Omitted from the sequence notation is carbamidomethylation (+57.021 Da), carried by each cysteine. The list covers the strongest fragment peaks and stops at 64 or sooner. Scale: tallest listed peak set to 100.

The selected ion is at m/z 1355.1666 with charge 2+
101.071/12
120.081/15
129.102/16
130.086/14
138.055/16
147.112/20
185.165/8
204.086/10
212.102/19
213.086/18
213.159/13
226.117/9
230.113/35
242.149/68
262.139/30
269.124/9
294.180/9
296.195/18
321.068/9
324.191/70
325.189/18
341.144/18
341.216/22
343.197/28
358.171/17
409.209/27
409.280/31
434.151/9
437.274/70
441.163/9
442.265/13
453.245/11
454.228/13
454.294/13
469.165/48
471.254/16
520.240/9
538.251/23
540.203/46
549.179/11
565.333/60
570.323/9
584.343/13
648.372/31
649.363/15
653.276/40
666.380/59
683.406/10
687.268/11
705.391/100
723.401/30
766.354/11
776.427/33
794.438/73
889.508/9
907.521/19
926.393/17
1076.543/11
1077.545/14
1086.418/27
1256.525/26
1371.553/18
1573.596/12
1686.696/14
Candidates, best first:
1) QLVLQTGALVLSDN[+0.9840]GICCIDEFDK: 99%
Mods: deamidation on N14
Calculated monoisotopic mass: 2708.3037 Da
Mass error: +5.5 ppm
Cleavages seen: 15 of 23
Organism: Homo sapiens
Observed mass: 2708.319 Da
Residues the ladder does not order: Q1-L2, L4-T6, G7-V10, S12-D13, G15-I16
Assignments: 101.071 a1+, 120.081 imm(F), 129.102 y1-H2O+, 130.086 y1-NH3+, 147.112 y1+, 185.165 LV-CO internal, 212.102 QT-H2O internal, 213.159 LV internal, 230.113 QT internal, 242.149 b2+, 262.139 y2+, 321.068 CC internal, 324.191 b3-NH3+, 325.189 LQT-H2O internal, 341.216 b3+, 343.197 LQT internal, 358.171 QTGA internal, 409.209 y3+, 434.151 ICC internal, 437.274 b4-NH3+, 442.265 VLQT internal, 520.240 y4-H2O+, 538.251 y4+, 549.179 CCID internal, 565.333 b5-NH3+, 653.276 y5+, 666.380 b6-NH3+, 683.406 b6+, 723.401 b7-NH3+, 766.354 y6+, 794.438 b8-NH3+, 907.521 b9-NH3+, 926.393 y7+, 1086.418 y8+, 1256.525 y10+, 1371.553 y11+, 1573.596 y13+, 1686.696 y14+

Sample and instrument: The sample was sourced from Homo sapiens. SW480 cells treated with KP1537; cytoplasmic protein fraction isolated, digested and analysed by shotgun LC-MS/MS on a Q Exactive. Recorded for this sample: strain: SW480; material: colon carcinoma cells; treatment: KP1537; extract: cytoplasmic fraction; method: shotgun LC-MS/MS, Q Exactive. Digestion of the proteins employed trypsin. Precursor fragmentation: HCD.